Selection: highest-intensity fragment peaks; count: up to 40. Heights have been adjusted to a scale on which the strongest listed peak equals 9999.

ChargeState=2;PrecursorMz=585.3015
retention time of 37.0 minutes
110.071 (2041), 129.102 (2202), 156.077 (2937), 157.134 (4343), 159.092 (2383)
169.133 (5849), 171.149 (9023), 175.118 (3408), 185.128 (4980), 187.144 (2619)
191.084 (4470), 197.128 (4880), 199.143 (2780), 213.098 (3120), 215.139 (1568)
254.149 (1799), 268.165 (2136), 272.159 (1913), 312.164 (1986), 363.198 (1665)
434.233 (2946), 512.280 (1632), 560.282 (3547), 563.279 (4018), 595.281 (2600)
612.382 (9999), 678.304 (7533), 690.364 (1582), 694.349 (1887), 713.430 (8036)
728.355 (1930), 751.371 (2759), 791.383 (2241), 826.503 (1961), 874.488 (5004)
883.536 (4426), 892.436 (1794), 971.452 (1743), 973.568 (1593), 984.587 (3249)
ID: VVGWTDTVVGH 90%
Modified residues: none
Molecular formula: C53H80N14O16
Calculated mass: 1168.5877 Da
Error: +0.7 ppm
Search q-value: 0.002
Measured neutral mass: 1168.588 Da
Peptide ends: one end was not made by the enzyme
Annotation: imm. H = 110.071, y1 = 156.077, imm. W = 159.092, a2 = 171.149, b2 = 199.143, y2 = 213.098, y3 = 312.164, y5 = 512.280, y7 = 728.355, y9 = 971.452

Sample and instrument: The enzyme used for digestion was trypsin. Instrument: Q Exactive (fragmentation by HCD).